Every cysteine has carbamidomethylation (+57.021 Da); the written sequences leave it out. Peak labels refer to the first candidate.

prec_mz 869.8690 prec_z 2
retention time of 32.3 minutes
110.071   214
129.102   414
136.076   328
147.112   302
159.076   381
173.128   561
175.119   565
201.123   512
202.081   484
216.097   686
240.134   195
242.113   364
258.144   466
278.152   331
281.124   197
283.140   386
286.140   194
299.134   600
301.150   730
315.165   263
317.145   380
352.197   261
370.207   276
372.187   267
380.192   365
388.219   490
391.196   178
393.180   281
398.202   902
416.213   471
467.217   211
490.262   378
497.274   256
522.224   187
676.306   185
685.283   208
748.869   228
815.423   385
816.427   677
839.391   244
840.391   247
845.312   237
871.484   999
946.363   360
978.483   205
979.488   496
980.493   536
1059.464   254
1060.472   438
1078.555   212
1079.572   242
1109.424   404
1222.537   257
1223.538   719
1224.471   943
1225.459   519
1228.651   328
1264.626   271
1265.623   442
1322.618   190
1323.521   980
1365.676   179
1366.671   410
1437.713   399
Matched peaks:
y1-H2O	129.102
imm. Y	136.076
y1	147.112
b2	159.076
int. TGV-H2O	240.134
b3-H2O	242.113
int. TGV	258.144
y2	278.152
b4-H2O	299.134
b4	317.145
a5	388.219
y3	393.180
b5-H2O	398.202
b5	416.213
b6-H2O	497.274
y4	522.224
y5	685.283
y6	845.312
y7	946.363
y8	1109.424
y10	1323.521
First choice: GTTGVVDYTCYEDMK - almost certain, 99%
Mods: only the fixed ones
Theoretical neutral mass: 1737.7226 Da
Backbone bonds with an ion: 11 of 14
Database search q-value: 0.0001
Stretches of unproven order: G1-T2, T3-G4, V6-D7
Probable co-eluting peptide: NSVATGEVYPLDSEVR (2+), giving y1 175.119, b2 202.081, b3 301.150, b4 372.187, y4 490.262, y7 815.423, y8 978.483

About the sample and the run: The biological material was derived from Arabidopsis thaliana. Sample details: material: anthers; time: flower stage 12-15; genotype: wild type; extract: anti-FLAG immunoprecipitation. Protease for the digest: trypsin. Run on LTQ, fragmented with HCD.